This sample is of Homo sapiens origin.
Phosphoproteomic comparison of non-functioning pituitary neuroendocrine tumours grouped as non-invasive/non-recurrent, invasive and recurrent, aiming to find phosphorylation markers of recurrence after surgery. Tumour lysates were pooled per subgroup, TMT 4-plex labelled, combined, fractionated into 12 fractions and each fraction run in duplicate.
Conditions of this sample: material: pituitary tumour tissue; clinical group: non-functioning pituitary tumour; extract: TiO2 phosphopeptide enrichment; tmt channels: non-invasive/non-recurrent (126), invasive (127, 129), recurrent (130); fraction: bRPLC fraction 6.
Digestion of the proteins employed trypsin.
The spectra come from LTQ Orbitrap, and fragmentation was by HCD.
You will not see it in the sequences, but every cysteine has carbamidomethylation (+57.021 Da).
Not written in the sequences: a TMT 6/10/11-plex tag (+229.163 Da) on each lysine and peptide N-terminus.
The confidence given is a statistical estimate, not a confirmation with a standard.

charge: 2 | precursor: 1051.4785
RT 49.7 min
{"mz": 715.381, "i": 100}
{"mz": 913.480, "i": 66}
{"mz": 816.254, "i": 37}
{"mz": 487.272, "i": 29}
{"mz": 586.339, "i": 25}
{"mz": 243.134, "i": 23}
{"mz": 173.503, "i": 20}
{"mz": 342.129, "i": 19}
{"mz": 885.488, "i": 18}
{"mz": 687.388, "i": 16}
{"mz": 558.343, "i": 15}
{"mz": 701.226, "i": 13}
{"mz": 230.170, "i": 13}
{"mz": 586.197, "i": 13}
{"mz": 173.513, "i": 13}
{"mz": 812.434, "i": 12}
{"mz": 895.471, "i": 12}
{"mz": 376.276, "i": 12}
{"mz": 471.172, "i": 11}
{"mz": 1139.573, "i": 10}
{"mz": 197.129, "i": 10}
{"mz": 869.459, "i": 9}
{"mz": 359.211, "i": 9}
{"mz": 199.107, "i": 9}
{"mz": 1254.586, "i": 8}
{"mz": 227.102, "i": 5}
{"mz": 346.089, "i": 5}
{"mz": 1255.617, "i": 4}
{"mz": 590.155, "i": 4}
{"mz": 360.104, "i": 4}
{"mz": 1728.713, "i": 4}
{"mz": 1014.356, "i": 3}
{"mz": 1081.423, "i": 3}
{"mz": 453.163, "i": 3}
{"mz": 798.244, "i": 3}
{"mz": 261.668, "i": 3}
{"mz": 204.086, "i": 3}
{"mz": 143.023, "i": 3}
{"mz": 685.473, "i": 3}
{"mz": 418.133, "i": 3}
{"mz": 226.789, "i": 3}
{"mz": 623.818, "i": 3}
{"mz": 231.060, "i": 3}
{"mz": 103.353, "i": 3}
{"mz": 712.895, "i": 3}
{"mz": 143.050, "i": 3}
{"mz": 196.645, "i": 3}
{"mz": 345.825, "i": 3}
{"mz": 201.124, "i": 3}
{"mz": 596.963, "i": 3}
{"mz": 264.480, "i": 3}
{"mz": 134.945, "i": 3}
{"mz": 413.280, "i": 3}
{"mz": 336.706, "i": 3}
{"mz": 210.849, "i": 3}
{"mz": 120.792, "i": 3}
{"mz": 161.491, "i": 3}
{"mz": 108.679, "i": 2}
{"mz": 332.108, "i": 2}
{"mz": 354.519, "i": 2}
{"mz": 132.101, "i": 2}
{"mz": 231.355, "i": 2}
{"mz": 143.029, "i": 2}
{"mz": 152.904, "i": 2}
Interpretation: EQVEPTPEDEDDDIEL (secure, 99%)
Modified residues: only the fixed ones | Calculated monoisotopic mass: 2100.9426 Da | Error: -0.1 ppm | Bonds covered: 9 of 15 | Protein match: Retrotransposon-derived protein PEG10 (PEG10, Q86TG7) | Organism: Homo sapiens | Specificity: one end was not made by the enzyme | Residues the ladder does not order: P7-E8, D9-D13, I14-E15
Fragment ions:
132.101 → y1+
199.107 → internal PT
227.102 → internal EP
230.170 → tag ion
231.060 → internal DD
243.134 → y2-H2O+
342.129 → internal PED
346.089 → internal DDD
359.211 → b1+
360.104 → internal DED
471.172 → internal PEDE
487.272 → b2+
558.343 → a3+
586.197 → internal PEDED
586.339 → b3+
687.388 → a4+
701.226 → internal PEDEDD
715.381 → b4+
812.434 → b5+
885.488 → a6+
895.471 → b6-H2O+
913.480 → b6+
1139.573 → b8+
1728.713 → b13+